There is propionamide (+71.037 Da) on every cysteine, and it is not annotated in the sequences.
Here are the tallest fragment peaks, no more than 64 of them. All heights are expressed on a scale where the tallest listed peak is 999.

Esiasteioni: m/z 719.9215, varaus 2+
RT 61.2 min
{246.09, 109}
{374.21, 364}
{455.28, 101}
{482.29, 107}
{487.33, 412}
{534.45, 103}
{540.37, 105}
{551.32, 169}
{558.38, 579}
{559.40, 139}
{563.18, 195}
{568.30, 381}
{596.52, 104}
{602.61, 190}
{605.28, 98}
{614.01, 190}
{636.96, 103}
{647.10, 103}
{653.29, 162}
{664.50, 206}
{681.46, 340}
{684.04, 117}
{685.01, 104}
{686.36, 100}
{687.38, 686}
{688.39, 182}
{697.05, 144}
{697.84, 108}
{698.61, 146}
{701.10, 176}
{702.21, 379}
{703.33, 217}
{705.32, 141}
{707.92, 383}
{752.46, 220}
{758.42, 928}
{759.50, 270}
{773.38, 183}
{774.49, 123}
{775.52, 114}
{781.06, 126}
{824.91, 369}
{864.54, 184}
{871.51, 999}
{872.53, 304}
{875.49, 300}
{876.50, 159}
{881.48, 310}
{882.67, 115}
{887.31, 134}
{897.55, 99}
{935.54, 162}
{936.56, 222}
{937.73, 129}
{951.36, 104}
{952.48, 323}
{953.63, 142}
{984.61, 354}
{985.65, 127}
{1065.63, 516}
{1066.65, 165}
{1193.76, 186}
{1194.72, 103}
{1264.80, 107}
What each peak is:
m/z 246.09: y2
m/z 374.21: y3
m/z 455.28: b4
m/z 487.33: y4
m/z 540.37: a5 or y5-H2O
m/z 551.32: b5-NH3
m/z 558.38: y5
m/z 559.40: y5 iso1
m/z 568.30: b5
m/z 614.01: y11++
m/z 664.50: b6-NH3
m/z 681.46: b6
m/z 687.38: y6
m/z 688.39: y6 iso1
m/z 752.46: b7
m/z 758.42: y7
m/z 759.50: y7 iso1
m/z 864.54: b8-NH3
m/z 871.51: y8
m/z 872.53: y8 iso1
m/z 881.48: b8
m/z 882.67: b8 iso1
m/z 935.54: b9-NH3
m/z 952.48: b9
m/z 953.63: b9 iso1
m/z 984.61: y9
m/z 985.65: y9 iso1
m/z 1065.63: b10
m/z 1066.65: b10 iso1
m/z 1193.76: b11
m/z 1194.72: b11 iso1
m/z 1264.80: b12
Putative peptide: LVNQLLAEAIQAR (confidence 0.99)
Mass error: -1.3 ppm | Backbone bonds with an ion: 10 of 12 | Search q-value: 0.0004 | Order not fixed by the main ion series: L1-V2, N3-Q4

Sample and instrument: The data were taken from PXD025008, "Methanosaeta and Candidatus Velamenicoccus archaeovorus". Experimental condition: run type: fraction series; organism: Methanosaeta and Candidatus Velamenicoccus archaeovorus (enrichment culture); material: cells; medium: methanogenic medium with limonene as carbon source; fraction: gel slice 01. The digesting enzyme was trypsin. Setup: LTQ Orbitrap Velos, CID. The fragment scans are low resolution (about ±0.5 m/z).